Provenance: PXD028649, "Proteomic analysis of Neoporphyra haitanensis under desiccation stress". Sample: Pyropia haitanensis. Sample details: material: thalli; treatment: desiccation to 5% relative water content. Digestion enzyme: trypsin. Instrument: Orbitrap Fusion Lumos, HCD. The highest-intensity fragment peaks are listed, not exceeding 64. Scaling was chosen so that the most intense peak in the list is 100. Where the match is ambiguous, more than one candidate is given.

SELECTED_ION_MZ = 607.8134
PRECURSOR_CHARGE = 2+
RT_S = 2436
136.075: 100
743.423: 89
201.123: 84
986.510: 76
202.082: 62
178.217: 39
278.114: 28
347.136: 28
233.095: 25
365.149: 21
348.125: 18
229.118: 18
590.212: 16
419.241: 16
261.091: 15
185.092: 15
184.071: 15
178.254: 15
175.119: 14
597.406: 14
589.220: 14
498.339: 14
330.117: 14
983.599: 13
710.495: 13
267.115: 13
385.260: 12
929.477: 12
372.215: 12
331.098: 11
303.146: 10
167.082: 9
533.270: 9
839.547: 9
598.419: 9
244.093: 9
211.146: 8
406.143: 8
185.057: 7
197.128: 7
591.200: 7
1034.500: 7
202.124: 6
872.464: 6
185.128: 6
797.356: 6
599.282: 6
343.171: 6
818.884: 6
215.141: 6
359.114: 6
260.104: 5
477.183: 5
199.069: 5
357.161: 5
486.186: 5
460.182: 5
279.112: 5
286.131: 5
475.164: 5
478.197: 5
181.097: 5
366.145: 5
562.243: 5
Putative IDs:
- DIGGEPINPFR, probability 99%
Modifications: none
Theoretical neutral mass: 1213.6091 Da
Precursor error: +2.6 ppm
Explained intensity: 32%
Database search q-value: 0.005
Source protein: Uncharacterized protein (I4F81_007265, A0ACC3C347)
Protein positions: 139-149
Observed mass: 1213.612 Da
Order not fixed by the main ion series: D1-I2, P6-N8, P9-F10
Annotated peaks:
mz,ion
175.119,y1
201.123,a2
202.124,a2 M+1
229.118,b2
244.093,int. GGE
372.215,y6++
419.241,y3
743.423,y6
872.464,y7
929.477,y8
986.510,y9